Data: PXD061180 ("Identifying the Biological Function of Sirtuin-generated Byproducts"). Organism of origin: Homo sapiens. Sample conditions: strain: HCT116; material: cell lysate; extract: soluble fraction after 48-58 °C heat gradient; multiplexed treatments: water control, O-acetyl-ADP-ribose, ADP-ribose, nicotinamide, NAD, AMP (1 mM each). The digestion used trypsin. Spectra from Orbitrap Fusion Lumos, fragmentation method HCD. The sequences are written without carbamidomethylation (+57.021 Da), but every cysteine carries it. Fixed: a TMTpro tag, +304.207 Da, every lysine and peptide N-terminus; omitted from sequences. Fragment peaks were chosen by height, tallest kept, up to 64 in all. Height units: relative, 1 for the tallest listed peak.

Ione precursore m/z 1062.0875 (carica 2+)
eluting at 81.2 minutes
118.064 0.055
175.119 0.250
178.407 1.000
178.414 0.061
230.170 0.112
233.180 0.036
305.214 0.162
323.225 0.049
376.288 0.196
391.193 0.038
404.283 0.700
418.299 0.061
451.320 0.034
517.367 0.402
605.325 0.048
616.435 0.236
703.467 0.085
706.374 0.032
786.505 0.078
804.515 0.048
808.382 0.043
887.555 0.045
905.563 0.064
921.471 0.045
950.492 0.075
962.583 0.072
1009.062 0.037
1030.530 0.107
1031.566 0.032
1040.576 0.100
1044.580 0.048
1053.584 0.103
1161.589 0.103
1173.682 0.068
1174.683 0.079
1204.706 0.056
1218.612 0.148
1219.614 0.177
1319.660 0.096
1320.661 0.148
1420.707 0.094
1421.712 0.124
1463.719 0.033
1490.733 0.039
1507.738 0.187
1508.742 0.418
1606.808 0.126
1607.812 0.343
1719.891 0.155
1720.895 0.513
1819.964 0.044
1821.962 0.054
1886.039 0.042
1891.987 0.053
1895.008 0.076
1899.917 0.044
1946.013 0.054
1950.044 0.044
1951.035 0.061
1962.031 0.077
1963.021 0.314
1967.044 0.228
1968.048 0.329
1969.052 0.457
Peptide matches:
1. VIVSTTGPNPFTTLTDR: 99%
Modified residues: only the fixed ones
Theoretical neutral mass: 2122.1595 Da
Matched intensity: 44%
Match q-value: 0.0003
Protein: Alpha-adducin (ADD1, P35611)
Taxon: Homo sapiens
Neutral mass: 2122.160 Da
Specificity: one end was not made by the enzyme
Order not fixed by the main ion series: P8-N9, P10-F11, T13-L14, T15-D16
Explained peaks: 175.12 y1 | 305.21 whole tag | 376.29 a1 | 391.19 y3 | 404.28 b1 | 517.37 b2 | 605.33 y5 | 616.44 b3 | 703.47 b4 | 706.37 y6 | 786.51 b5-H2O | 804.52 b5 | 887.56 b6-H2O | 905.56 b6 | 950.49 y8 | 962.58 b7 | 1161.59 y10 | 1173.68 b9 | 1174.68 b9 13C | 1218.61 y11 | 1219.61 y11 13C | 1319.66 y12 | 1320.66 y12 13C | 1420.71 y13 | 1421.71 y13 13C | 1507.74 y14 | 1606.81 y15 | 1719.89 y16